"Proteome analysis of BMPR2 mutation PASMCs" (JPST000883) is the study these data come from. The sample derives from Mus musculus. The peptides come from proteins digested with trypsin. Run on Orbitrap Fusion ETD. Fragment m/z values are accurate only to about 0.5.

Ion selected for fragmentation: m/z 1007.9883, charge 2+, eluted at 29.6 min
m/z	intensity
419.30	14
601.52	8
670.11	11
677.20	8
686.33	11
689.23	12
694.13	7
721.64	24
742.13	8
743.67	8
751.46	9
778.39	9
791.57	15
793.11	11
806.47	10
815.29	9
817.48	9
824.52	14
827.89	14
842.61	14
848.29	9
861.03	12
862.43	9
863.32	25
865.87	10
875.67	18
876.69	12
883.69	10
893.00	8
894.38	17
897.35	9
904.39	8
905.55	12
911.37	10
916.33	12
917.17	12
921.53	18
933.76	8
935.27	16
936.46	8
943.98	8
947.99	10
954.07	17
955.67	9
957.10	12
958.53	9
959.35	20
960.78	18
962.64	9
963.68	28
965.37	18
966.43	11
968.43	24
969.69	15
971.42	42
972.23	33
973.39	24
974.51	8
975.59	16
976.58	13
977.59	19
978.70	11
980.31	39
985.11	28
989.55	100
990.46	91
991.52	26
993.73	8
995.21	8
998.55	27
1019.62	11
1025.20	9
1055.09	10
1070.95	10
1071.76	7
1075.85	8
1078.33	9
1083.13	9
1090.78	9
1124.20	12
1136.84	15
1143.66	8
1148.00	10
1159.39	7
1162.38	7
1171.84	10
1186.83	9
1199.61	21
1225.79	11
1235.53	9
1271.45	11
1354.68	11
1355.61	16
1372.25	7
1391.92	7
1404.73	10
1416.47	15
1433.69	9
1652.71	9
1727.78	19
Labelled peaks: y5 = 677.20; y6-H2O or y13-H2O 2+ = 806.47; y6 = 824.52; y14 2+ = 865.87; y7-H2O = 905.55; y10 = 1271.45; b14 = 1727.78
Putative peptide: RQTDDKNSFVFEMELR (fairly confident)
Protein: Breast cancer type 2 susceptibility protein homolog (Brca2, P97929)
Position in protein: 338-353
Species: Mus musculus
Neutral mass: 2013.962 Da
Order not shown by the fragments: R1-Q2, T3-K6, N7-V10, E12-E14, L15-R16